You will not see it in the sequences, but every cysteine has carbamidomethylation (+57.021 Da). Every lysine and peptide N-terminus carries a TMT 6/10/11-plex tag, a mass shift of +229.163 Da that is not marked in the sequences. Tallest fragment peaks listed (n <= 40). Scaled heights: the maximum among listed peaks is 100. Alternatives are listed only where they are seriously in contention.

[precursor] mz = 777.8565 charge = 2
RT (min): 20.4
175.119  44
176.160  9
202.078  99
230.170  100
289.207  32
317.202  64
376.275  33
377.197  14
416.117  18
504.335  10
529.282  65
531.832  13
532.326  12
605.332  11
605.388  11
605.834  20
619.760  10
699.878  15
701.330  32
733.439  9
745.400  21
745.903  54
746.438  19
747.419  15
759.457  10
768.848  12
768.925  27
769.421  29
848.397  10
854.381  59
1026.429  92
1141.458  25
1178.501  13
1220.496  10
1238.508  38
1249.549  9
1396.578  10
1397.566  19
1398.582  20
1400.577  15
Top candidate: SPN[Deamidated]GDFNSEAMR, probability 99%
Formula: C61[13C]4H100N17[15N]O24S
Theoretical neutral mass: 1553.6983 Da
Share of listed intensity explained: 55%
From protein: TonB family protein (EU348_01930, A0A411DI79)
Position in protein: 238-249
Order not shown by the fragments: G4-D5, N7-E9
Annotation: 175.119 -> y1; 377.197 -> y3; 854.381 -> y7; 1026.429 -> y9; 1141.458 -> y10; 1238.508 -> y11; 619.760 -> y11(2+); 317.202 -> b1; 529.282 -> b3; 701.330 -> b5; 848.397 -> b6; 1249.549 -> b10; 1220.496 -> y11-H2O; 289.207 -> a1; 768.848 -> precursor-H2O(2+); 230.170 -> intact tag

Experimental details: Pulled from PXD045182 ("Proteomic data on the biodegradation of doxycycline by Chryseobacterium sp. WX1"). The biological material was derived from Chryseobacterium sp. P567. Sample details: strain: WX1; material: cells; time: 24 h; medium: doxycycline degradation medium. Protease used: trypsin. Instrument: Orbitrap Exploris 480 (fragmentation by HCD).